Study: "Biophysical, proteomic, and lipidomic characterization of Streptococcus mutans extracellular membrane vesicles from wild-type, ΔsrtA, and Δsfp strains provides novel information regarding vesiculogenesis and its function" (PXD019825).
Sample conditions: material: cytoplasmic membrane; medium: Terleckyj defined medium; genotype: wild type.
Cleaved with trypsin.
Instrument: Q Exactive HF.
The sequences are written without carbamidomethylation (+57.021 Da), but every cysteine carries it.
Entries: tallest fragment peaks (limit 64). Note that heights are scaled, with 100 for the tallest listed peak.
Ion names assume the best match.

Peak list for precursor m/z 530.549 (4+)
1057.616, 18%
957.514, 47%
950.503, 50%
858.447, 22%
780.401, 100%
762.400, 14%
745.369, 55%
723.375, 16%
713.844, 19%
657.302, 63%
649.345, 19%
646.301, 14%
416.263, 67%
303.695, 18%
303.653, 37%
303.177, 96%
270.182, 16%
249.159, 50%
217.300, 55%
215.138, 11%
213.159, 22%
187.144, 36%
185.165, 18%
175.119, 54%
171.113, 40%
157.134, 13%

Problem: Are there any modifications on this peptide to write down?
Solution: No modifications to list.

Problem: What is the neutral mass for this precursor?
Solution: Taking the proton mass 1.00728 off the m/z and then multiplying by 4 gives 2118.167 Da.

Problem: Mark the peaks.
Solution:
175.119,y_1 +R
303.177,y_3 +GA
416.263,y_4 +L
723.375,y_7 +GSY
780.401,y_8 +G
950.503,y_10 +GI
646.301,b_6
745.369,b_7 +V
858.447,b_8 +L
957.514,b_9 +V
171.113,internal-IG
185.165,internal-VL-28
213.159,internal-VL
270.182,internal-VIG

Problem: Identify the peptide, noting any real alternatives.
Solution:
1. IKSDSDVLVVIGIGGSYLGAR (prob. 0.99)

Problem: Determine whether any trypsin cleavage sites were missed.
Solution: Missed cleavages: 1; C-terminal to K2.

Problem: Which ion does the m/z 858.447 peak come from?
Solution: Ion b_8 is the peak at m/z 858.447: the first 8 residues (IKSDSDVL), charge 1+.

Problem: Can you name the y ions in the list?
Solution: y1, y3, y4, y7, y8 and y10.

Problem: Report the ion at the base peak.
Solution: The peak at m/z 780.401 is the ion y_8, which here means the last 8 residues (GGSYLGAR), charge 1+.